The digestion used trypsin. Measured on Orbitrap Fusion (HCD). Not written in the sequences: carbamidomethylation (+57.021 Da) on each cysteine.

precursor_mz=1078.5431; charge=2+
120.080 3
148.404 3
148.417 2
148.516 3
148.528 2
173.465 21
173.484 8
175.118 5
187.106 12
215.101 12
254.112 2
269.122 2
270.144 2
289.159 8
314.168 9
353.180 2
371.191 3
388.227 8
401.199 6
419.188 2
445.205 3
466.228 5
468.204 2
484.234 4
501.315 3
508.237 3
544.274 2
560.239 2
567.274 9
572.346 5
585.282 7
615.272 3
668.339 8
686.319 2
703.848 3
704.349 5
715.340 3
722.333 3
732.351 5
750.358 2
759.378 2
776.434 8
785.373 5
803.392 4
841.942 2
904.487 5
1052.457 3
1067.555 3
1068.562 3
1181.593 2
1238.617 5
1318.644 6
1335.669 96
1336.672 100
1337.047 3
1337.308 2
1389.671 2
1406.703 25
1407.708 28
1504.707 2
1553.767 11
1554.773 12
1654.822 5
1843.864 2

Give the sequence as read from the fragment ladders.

A precursor at m/z 1078.5431 with charge 2+ means a neutral mass of 2155.072 Da.

Starting from water plus a proton (19.018), the y series reads from the C-terminus:
y1 175.118: +156.100 = R
y2 289.159: +114.041 = N
y3 388.227: +99.068 = V
y4 501.315: +113.088 = L/I
y5 572.346: +71.031 = A
y7 776.434: +204.088 = a gap consistent with F + G
y8 904.487: +128.053 = Q
y9 1067.555: +163.068 = Y
y10 1181.593: +114.038 = N
y11 1238.617: +57.024 = G
y12 1335.669: +97.052 = P
y13 1406.703: +71.034 = A
y14 1553.767: +147.064 = F
y15 1654.822: +101.055 = T
From: last y ion; to: whole peptide (MH+); difference: 501.26 = unidentified residues

The b series goes from the N-terminus, and its starting value is a proton (1.007):
b2 215.101: +214.094 = a gap consistent with D + V
b3 314.168: +99.067 = V
b4 401.199: +87.031 = S
b 750.358: +349.159 = a gap consistent with W + Y

The complement of y 1654.822 lies 101.07 from b 401.199: T

Sequence with mass gaps: [gap 214.094]VSTTFAPGNYQ[gap 204.088]ALVNR. L stands for leucine or isoleucine, which have the same mass.

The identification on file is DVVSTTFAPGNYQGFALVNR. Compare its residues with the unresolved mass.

214.094: DV, 214.095 by calculation
204.088: GF, 204.090 by calculation
Total: 2155.070 Da calculated, 2155.072 Da from the precursor.

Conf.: 0.99
Fragment matches: 120.080 [immonium F] | 175.118 [y1+] | 187.106 [a2+] | 215.101 [b2+] | 269.122 [int. PGN] | 289.159 [y2+] | 314.168 [b3+] | 388.227 [y3+] | 401.199 [b4+] | 484.234 [b5-H2O+] | 501.315 [y4+] | 560.239 [int. PGNYQ] | 572.346 [y5+] | 585.282 [b6-H2O+] | 668.339 [y12++] | 732.351 [b7-H2O+] | 750.358 [b7+] | 776.434 [y7+] | 803.392 [b8-H2O+] | 904.487 [y8+] | 1067.555 [y9+] | 1068.562 [y9+ M+1] | 1181.593 [y10+] | 1238.617 [y11+] | 1318.644 [y12-NH3+] | 1335.669 [y12+] | 1336.672 [y12+ M+1] | 1389.671 [y13-NH3+] | 1406.703 [y13+] | 1407.708 [y13+ M+1] | 1553.767 [y14+] | 1554.773 [y14+ M+1] | 1654.822 [y15+]